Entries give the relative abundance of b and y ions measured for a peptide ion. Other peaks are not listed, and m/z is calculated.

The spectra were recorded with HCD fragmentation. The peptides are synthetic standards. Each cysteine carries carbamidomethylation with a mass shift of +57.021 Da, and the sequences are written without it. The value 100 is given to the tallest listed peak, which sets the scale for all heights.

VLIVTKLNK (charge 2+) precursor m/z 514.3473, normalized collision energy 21
147.113 6.0 "y1"
213.160 83.0 "b2"
261.156 3.0 "y2"
326.244 30.0 "b3"
374.240 5.0 "y3"
408.271 95.0 "y7++"
425.312 7.0 "b4"
464.813 31.0 "y8++"
502.335 5.0 "y4"
526.360 2.0 "b5"
603.382 32.0 "y5"
702.451 72.0 "y6"
767.539 1.0 "b7"
815.535 100.0 "y7"
881.582 7.0 "b8"
928.619 3.0 "y8"

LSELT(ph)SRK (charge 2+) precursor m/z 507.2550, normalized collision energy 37
147.113 18.0 "y1"
201.123 92.0 "b2"
303.214 17.0 "y2"
330.166 35.0 "b3"
342.676 4.0 "y5++"
390.246 100.0 "y3"
443.250 3.0 "b4"
450.713 24.0 "y7++"
571.260 11.0 "y4"
684.344 18.0 "y5"
900.419 39.0 "y7"

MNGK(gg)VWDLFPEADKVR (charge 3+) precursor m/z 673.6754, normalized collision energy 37
175.119 14.0 "y1"
246.091 3.0 "b2"
274.187 2.0 "y2"
303.112 4.0 "b3"
402.282 21.0 "y3"
407.725 26.0 "y7++"
481.259 2.0 "y8++"
517.309 4.0 "y4"
545.250 4.0 "b4"
588.346 24.0 "y5"
644.318 5.0 "b5"
717.389 19.0 "y6"
814.442 100.0 "y7"
945.425 5.0 "b7"
961.510 12.0 "y8"
1058.509 3.0 "b8"
1074.594 5.0 "y9"
1189.621 4.0 "y10"
1375.700 4.0 "y11"

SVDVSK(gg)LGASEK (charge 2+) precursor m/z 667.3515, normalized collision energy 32
147.113 14.0 "y1"
187.108 59.0 "b2"
276.155 4.0 "y2"
302.135 81.0 "b3"
363.187 14.0 "y3"
401.203 6.0 "b4"
434.225 10.0 "y4"
467.254 16.0 "y8++"
491.246 51.0 "y5"
516.788 4.0 "y9++"
574.301 12.0 "y10++"
604.330 49.0 "y6"
730.373 4.0 "b6"
846.468 27.0 "y7"
933.500 100.0 "y8"
1032.568 27.0 "y9"
1147.595 75.0 "y10"